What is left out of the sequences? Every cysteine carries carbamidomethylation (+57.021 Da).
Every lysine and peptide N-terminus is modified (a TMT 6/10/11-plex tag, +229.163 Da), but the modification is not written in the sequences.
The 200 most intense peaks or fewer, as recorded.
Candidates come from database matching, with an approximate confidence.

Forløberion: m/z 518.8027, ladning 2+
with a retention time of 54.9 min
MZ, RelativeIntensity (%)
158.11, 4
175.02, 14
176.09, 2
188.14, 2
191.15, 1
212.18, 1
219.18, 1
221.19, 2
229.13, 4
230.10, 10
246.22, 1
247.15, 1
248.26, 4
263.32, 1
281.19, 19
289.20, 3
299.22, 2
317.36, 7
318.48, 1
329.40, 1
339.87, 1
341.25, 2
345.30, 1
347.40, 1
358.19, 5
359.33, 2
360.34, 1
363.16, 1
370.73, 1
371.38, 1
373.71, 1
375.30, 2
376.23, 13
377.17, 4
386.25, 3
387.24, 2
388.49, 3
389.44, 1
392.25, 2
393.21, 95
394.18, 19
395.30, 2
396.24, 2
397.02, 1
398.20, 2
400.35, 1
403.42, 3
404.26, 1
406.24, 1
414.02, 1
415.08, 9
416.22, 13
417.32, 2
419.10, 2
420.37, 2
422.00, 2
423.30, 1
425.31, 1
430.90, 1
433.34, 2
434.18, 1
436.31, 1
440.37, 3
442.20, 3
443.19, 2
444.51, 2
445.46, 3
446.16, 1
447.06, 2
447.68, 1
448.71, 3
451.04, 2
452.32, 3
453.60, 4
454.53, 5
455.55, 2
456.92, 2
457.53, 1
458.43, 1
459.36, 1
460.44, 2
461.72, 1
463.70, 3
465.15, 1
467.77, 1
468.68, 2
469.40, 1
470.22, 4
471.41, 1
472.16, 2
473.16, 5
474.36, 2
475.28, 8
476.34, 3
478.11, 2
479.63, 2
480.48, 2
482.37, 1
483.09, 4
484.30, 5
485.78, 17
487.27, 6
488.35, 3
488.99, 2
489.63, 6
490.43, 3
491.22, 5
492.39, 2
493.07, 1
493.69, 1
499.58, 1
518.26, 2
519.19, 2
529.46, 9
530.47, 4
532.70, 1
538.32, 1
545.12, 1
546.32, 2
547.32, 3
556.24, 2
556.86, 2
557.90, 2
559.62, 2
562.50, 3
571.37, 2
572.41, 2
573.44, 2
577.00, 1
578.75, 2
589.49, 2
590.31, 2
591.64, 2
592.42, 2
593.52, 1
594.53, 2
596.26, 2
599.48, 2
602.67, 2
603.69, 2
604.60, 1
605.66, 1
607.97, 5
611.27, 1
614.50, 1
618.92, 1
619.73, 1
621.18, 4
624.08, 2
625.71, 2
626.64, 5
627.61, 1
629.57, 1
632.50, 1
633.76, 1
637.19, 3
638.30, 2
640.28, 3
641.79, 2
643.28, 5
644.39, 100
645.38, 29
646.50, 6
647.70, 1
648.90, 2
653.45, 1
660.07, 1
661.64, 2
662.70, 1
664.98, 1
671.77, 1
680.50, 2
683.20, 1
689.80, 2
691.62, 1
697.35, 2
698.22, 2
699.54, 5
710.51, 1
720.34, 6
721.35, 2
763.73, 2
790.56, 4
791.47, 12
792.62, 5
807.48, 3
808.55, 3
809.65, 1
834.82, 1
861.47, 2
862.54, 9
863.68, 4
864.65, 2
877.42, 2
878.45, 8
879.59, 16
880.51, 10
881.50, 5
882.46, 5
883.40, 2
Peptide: SVLDFAR
ID confidence: 99%
Close rivals: none
Calculated mass: 1035.5916 Da
Mass error: -0.7 ppm
Backbone bonds with an ion: 6 of 6
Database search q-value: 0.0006
Residues the ladder does not order: none
Explained peaks: 175.02 = y_1; 393.21 = y_3; 720.34 = y_6; 416.22 = b_2; 529.46 = b_3; 644.39 = b_4; 791.47 = b_5; 862.54 = b_6; 376.23 = y_3-NH3; 289.20 = a_1; 377.17 = y_3-NH3+i; 394.18 = y_3+i; 417.32 = b_2+i; 645.38 = b_4+i; 721.35 = y_6+i; 792.62 = b_5+i; 863.68 = b_6+i

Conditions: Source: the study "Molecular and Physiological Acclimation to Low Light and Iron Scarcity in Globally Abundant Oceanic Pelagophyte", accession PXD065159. Organism: Pelagomonas calceolata. The sample was digested using trypsin. Mass spectrometer LTQ Orbitrap Velos, fragmentation CID. The fragment scans are low resolution (about ±0.5 m/z).